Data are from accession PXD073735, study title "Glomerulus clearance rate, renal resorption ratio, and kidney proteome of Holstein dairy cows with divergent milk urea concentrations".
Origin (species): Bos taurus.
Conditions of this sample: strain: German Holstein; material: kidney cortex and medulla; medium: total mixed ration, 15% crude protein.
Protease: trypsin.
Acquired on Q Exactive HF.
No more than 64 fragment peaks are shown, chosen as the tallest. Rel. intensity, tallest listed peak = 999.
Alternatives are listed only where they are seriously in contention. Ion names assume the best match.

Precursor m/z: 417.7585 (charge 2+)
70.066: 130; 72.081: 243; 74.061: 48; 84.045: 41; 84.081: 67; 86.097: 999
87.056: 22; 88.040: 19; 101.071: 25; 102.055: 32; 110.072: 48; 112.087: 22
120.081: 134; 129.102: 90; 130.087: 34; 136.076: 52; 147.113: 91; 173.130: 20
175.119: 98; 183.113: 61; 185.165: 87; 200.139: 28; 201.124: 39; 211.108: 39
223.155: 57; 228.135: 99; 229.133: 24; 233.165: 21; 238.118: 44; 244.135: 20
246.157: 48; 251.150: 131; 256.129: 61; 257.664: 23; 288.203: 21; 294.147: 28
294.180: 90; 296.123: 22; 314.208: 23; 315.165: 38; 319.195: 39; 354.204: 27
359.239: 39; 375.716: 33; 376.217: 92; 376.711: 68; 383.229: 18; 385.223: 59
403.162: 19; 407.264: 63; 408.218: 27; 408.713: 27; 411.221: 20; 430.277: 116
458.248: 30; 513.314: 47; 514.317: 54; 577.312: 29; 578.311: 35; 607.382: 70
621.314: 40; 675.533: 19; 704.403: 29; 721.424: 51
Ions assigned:
| m/z | ion |
|---|---|
| 147.113 | y1 |
| 294.180 | y2 |
| 407.264 | y3 |
| 607.382 | y5 |
| 721.424 | y6 |
| 228.135 | b2 |
| 315.165 | b3 |
| 129.102 | y1-H2O |
| 130.087 | y1-NH3 |
| 704.403 | y6-NH3 |
| 211.108 | b2-NH3 |
| 411.221 | b4-NH3 |
| 200.139 | a2 |
| 173.130 | internal-SI-CO |
| 183.113 | internal-SI-H2O |
| 201.124 | internal-SI |
| 314.208 | internal-SIL |
| 84.081 | immonium K-NH3 |
| 86.097 | immonium L/I |
| 87.056 | immonium N |
| 120.081 | immonium F |
Likeliest peptide: LNSILFK, probability 98%
Mods: none | Formula: C40H67N9O10 | Bond coverage: 6 of 6 | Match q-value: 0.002 | Protein match: Protein diaphanous homolog 2 (DIAPH2, A0A3Q1MNK0) | Position in protein: 783-789 | Neutral mass: 833.502 Da | Order not shown by the fragments: none